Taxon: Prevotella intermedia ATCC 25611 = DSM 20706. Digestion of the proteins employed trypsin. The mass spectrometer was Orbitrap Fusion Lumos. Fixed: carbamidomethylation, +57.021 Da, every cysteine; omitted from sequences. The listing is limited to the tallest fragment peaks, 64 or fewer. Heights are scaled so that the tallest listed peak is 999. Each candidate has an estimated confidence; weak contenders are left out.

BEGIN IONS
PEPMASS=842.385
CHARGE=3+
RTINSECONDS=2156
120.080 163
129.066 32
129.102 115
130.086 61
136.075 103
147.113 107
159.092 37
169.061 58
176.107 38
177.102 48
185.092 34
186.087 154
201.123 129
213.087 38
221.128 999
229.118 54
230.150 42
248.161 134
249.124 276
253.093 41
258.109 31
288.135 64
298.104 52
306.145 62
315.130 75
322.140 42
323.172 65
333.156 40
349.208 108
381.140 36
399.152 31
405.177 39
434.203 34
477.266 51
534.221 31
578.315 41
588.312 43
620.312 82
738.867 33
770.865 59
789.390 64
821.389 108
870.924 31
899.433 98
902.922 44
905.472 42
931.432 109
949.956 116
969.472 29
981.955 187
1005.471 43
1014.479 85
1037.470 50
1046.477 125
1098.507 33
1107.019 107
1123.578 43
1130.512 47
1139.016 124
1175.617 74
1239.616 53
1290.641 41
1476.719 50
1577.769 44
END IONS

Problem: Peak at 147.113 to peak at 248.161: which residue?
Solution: The two peaks differ by 101.048; this matches threonine (T), residue mass 101.048.

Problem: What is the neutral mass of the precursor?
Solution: Take the m/z, subtract 1.00728, multiply what remains by 3, and you get 2524.133 Da.

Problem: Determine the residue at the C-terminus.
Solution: K, that is, lysine.

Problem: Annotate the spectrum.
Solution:
mz,ion
120.080,imm F
129.102,y1-18
130.086,y1-17
136.075,imm Y
147.113,y1
159.092,imm W
186.087,int. GQ
221.128,a2
230.150,y2-18
248.161,y2
249.124,b2
258.109,int. QE
288.135,b3-18
306.145,b3
315.130,int. GQE
322.140,int. TGY
333.156,int. FGQ
349.208,y3
434.203,b4
477.266,y4
578.315,y5
588.312,y10-64^2+
620.312,y10^2+
738.867,y12-64^2+
770.865,y12^2+
789.390,y13-64^2+
821.389,y13^2+
870.924,y14-64^2+
899.433,y15-64^2+
902.922,y14^2+
905.472,y8-64
931.432,y15^2+
949.956,y16-64^2+
969.472,y8
981.955,y16^2+
1014.479,y17-64^2+
1037.470,y17-18^2+
1046.477,y17^2+
1107.019,y19-64^2+
1139.016,y19^2+
1175.617,y10-64
1239.616,y10
1290.641,y11-64
1476.719,y12-64
1577.769,y13-64

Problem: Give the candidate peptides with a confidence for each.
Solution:
* TFGQETGYTWDNRPM[+15.9949]FTQTTK | almost certain, 99%

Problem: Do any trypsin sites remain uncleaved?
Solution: It has none.